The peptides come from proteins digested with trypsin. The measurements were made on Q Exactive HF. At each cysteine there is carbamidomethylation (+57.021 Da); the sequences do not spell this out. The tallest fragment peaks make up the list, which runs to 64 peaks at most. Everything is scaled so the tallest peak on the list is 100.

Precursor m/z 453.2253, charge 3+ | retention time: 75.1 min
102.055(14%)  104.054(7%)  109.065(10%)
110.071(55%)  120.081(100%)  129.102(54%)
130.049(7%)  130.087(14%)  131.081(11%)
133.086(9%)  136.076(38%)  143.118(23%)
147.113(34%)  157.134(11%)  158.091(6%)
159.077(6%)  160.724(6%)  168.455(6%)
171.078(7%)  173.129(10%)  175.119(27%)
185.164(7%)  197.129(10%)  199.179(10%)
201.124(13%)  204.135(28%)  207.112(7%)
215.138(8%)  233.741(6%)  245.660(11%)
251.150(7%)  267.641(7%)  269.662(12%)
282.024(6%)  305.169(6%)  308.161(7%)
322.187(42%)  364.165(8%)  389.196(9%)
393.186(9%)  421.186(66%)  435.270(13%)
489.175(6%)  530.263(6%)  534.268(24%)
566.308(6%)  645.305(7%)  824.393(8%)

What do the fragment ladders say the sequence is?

Precursor: m/z 453.2253; charge: 3+; neutral mass: 1356.654 Da.

Starting from water plus a proton (19.018), the y series reads from the C-terminus:
y1 147.113: +128.095 = K
y2 204.135: +57.022 = G
y3 364.165: +160.030 = C(+57.02)
y4 421.186: +57.021 = G
y5 534.268: +113.082 = L/I
Gap from the last y ion to MH+: 823.39 = unidentified residues

Starting from a proton (1.007), the b series reads from the N-terminus:
b ion 322.187: +321.180 = unidentified residues
b ion 435.270: +113.083 = L/I
b ion 566.308: +131.038 = M
b ion 824.393: +258.085 = maybe E + E

Sequence with mass gaps: {321.180}LM{258.085}LGCGK. L is written for L/I.

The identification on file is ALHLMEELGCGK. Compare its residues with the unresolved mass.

321.180 Da is ALH, whose residues add up to 321.180.
258.085 Da is EE, whose residues add up to 258.085.
Calculated mass 1356.653 Da; observed 1356.654 Da.

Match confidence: 0.99
Matched peaks: 102.055 (imm(E)), 104.054 (imm(M)), 110.071 (imm(H)), 129.102 (y1-H2O), 130.087 (y1-NH3), 147.113 (y1), 157.134 (a2), 204.135 (y2), 251.150 (int(LH)), 267.641 (y5²⁺), 322.187 (b3), 364.165 (y3), 421.186 (y4), 435.270 (b4), 534.268 (y5), 566.308 (b5), 645.305 (y6-H2O), 824.393 (b7)